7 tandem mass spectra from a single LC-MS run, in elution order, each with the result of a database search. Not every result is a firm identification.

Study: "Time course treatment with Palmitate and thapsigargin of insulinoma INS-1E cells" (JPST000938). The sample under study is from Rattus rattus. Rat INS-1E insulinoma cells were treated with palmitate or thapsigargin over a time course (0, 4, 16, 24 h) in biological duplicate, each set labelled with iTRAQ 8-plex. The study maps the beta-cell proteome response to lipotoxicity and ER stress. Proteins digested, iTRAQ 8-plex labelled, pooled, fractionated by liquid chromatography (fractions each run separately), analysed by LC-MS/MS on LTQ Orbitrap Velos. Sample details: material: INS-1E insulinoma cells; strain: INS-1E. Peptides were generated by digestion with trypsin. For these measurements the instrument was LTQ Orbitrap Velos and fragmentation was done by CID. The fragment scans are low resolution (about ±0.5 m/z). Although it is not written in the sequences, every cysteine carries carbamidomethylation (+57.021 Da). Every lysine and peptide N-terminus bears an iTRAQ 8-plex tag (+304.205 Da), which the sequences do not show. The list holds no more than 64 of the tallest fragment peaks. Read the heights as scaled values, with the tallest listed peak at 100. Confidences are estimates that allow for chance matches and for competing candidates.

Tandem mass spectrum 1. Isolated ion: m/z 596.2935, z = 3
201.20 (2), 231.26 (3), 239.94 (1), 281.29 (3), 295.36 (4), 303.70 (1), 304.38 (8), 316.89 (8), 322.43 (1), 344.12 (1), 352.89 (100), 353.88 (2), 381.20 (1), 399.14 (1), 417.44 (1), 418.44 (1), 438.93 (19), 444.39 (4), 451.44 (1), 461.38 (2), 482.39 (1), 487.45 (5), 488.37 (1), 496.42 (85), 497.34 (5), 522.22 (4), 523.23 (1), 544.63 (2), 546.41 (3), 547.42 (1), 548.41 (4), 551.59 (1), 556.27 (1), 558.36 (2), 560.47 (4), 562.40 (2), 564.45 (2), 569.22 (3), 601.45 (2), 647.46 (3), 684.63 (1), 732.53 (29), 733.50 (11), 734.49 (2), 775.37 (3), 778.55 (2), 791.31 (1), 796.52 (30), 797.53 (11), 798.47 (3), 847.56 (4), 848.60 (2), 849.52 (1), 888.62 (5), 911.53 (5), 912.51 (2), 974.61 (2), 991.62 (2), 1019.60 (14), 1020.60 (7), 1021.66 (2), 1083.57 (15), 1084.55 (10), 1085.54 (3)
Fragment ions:
231.26 b1++
295.36 b2++
352.89 b3++
438.93 b5++
487.45 b6-H2O++
496.42 b6++
569.22 y4-NH3
796.52 y6
797.53 y6 isotope
911.53 y7
912.51 y7 isotope
1083.57 y9
1084.55 y9 isotope
Shortlist: {"RQN[+0.9840]GDDPLM[+15.9949]TYR": 0.98}

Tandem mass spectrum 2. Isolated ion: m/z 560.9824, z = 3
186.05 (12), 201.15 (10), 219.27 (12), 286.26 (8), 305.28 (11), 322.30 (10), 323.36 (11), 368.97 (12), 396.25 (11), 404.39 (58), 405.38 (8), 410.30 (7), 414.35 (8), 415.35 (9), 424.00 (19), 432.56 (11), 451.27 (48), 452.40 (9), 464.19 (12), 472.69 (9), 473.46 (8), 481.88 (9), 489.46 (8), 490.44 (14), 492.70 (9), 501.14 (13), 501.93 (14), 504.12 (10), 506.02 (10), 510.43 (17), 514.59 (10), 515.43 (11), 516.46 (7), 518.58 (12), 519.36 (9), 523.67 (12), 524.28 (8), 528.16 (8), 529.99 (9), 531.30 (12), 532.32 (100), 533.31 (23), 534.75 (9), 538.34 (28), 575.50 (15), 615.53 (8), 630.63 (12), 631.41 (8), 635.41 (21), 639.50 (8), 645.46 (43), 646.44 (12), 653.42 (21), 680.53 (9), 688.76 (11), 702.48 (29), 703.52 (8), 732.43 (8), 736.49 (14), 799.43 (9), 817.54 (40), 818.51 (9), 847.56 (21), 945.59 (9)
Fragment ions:
404.39 b1
405.38 b1 isotope
451.27 y1
452.40 y1 isotope
490.44 y6++
532.32 b2
533.31 b2 isotope
538.34 y2
575.50 y8++
635.41 y3-H2O
639.50 y9++
645.46 b3
646.44 b3 isotope
653.42 y3
702.48 b4
703.52 b4 isotope
736.49 y4
817.54 b5
818.51 b5 isotope
945.59 b6
Shortlist: {"VQLGDQT[-18.0106]DSK": 0.65, "VQLGDQTD[-18.0106]SK": 0.25}
Positional isomers that this scan does not fully resolve.

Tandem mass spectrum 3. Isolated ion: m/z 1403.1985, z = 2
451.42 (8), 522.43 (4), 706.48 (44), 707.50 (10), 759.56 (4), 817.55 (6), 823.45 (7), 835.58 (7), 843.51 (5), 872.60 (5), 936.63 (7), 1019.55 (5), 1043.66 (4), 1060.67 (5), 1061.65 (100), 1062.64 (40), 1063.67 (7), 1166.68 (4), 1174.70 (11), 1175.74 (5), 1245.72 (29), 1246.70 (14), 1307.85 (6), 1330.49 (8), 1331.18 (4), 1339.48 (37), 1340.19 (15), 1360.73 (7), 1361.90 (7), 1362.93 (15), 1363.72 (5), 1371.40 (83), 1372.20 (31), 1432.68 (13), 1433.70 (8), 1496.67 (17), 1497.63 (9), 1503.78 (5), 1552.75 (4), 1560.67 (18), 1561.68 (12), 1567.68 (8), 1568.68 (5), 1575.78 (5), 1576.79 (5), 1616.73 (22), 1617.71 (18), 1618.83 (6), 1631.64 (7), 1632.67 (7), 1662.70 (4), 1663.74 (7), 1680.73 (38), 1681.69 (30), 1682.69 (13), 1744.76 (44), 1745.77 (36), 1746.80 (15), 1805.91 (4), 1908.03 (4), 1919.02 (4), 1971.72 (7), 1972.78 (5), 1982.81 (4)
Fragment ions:
451.42 y1
522.43 y2
706.48 y4
707.50 y4 isotope
817.55 y5-H2O
823.45 b5
835.58 y5
936.63 b6
1043.66 y7-H2O
1061.65 y7
1062.64 y7 isotope
1174.70 y8
1175.74 y8 isotope
1245.72 y9
1246.70 y9 isotope
1360.73 y10
1361.90 y10 isotope
1560.67 b12
1561.68 b12 isotope
1575.78 y13
1576.79 y13 isotope
1631.64 b13
1632.67 b13 isotope
1744.76 b14
1745.77 b14 isotope
Shortlist: {"NGM[+15.9949]TVLMM[+31.9898]GSADALPEEPSAK": 0.50, "NGM[+15.9949]TVLM[+31.9898]MGSADALPEEPSAK": 0.40}
Positional isomers that this scan does not fully resolve.

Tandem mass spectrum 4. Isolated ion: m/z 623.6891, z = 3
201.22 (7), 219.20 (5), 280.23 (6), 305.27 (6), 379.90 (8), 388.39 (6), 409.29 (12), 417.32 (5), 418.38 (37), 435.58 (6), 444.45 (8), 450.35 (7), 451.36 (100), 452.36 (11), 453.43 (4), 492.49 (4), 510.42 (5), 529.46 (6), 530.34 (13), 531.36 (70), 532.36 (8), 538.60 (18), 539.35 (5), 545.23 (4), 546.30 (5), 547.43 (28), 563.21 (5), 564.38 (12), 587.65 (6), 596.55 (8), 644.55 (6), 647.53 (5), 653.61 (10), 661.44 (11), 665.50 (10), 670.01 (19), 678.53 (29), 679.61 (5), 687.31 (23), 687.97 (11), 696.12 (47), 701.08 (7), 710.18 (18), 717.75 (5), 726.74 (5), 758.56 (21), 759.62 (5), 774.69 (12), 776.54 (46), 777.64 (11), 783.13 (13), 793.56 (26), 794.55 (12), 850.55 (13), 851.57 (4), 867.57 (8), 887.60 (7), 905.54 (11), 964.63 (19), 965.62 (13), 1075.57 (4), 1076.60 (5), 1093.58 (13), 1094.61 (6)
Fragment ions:
418.38 b1
444.45 y5-H2O++
451.36 y1
452.36 y1 isotope
510.42 y6++
531.36 b2
532.36 b2 isotope
538.60 b7-H2O++ or y7++
547.43 b7++ or y2-NH3
564.38 y2
596.55 y8++
644.55 b9-H2O++
647.53 y3-H2O
653.61 b9++
665.50 y3
670.01 y9++
678.53 b3
679.61 b3 isotope
701.08 b10-H2O++
710.18 b10++
758.56 y4-H2O
759.62 y4-H2O isotope
776.54 y4
777.64 y4 isotope
793.56 b4
794.55 b4 isotope
850.55 b5
851.57 b5 isotope
887.60 y5-H2O
905.54 y5
964.63 b6
965.62 b6 isotope
1076.60 y7
1093.58 b7
1094.61 b7 isotope
Shortlist: {"LIFDGNEE[-18.0106]TLK": 0.45, "LIFDGNEET[-18.0106]LK": 0.40}
Positional isomers that this scan does not fully resolve.

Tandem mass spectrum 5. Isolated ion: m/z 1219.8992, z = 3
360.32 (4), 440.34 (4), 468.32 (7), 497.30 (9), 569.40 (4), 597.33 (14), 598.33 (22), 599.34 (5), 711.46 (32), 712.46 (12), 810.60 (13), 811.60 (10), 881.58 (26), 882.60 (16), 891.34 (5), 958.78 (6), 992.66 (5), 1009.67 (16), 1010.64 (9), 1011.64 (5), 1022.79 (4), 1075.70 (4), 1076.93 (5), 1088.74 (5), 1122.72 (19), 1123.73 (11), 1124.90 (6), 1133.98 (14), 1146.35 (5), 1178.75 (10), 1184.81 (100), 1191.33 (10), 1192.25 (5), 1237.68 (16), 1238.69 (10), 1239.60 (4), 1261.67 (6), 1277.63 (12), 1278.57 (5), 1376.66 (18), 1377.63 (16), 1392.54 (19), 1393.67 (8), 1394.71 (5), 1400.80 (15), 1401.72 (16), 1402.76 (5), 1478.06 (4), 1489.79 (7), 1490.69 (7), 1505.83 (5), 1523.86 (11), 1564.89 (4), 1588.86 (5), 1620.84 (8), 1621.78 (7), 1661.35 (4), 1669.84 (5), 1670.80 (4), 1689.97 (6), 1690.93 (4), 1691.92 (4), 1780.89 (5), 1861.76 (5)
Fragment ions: nothing assigned
Shortlist: no reliable match

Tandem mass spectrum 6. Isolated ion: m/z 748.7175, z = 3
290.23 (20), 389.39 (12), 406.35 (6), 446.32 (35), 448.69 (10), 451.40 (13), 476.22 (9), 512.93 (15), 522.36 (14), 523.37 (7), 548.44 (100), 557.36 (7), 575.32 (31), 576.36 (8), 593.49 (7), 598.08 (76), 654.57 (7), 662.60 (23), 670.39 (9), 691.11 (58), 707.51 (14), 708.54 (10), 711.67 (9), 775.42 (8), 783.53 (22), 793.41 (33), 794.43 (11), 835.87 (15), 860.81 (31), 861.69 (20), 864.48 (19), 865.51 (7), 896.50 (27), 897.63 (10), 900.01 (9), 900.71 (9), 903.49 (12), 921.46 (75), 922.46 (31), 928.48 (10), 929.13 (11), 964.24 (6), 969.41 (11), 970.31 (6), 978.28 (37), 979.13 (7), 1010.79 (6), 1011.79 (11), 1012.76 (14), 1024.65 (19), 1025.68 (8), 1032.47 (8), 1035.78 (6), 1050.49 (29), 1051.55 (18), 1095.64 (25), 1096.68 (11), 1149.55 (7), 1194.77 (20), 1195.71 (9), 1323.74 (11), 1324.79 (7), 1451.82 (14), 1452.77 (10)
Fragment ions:
290.23 y2
389.39 y3
406.35 b1
446.32 y4
512.93 b6++
548.44 b7++
557.36 y5-H2O
575.32 y5
576.36 y5 isotope
598.08 b8++
662.60 b9++
670.39 b3
691.11 b10++
775.42 y6-H2O
783.53 b4
793.41 y6
794.43 y6 isotope
835.87 b12++
864.48 y7
865.51 y7 isotope
896.50 b5
897.63 b5 isotope
900.01 b13++
903.49 y8-H2O
921.46 y8
922.46 y8 isotope
928.48 b14++
978.28 b15++
1024.65 b6
1025.68 b6 isotope
1032.47 y9-H2O
1035.78 b16++
1050.49 y9
1051.55 y9 isotope
1095.64 b7
1096.68 b7 isotope
1149.55 y10
1194.77 b8
1195.71 b8 isotope
1323.74 b9
1324.79 b9 isotope
1451.82 b11
1452.77 b11 isotope
Shortlist: {"TTYILQAVEGAW[+31.9898]EGVDR": 0.90}

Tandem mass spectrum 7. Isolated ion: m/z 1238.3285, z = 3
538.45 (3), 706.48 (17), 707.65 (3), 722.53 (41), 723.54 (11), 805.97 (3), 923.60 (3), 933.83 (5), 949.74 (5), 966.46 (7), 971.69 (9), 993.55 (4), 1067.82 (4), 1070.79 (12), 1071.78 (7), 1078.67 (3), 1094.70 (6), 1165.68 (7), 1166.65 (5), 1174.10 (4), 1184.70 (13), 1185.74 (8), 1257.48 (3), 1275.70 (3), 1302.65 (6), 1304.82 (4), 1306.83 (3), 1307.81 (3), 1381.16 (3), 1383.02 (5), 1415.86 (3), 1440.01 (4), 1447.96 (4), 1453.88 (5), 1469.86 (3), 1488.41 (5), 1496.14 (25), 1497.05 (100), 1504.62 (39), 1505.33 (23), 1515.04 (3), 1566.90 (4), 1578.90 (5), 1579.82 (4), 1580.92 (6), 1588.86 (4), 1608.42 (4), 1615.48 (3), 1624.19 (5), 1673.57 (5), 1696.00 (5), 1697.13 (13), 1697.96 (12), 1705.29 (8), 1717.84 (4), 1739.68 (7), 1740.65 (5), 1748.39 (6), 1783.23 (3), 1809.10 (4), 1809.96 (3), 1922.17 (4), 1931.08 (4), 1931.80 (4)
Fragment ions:
538.45 y2
722.53 y4
723.54 y4 isotope
949.74 y6
971.69 b6
1070.79 b7
1071.78 b7 isotope
1078.67 y7
1184.70 b8
1185.74 b8 isotope
1306.83 y9
1307.81 y9 isotope
1440.01 b23++
1469.86 y10
1496.14 b24++
1696.00 y12
1717.84 b13
1931.08 b15
Shortlist: {"VYGSFLVNPESGYNVSLLYDLENLP[+15.9949]ASK": 0.35}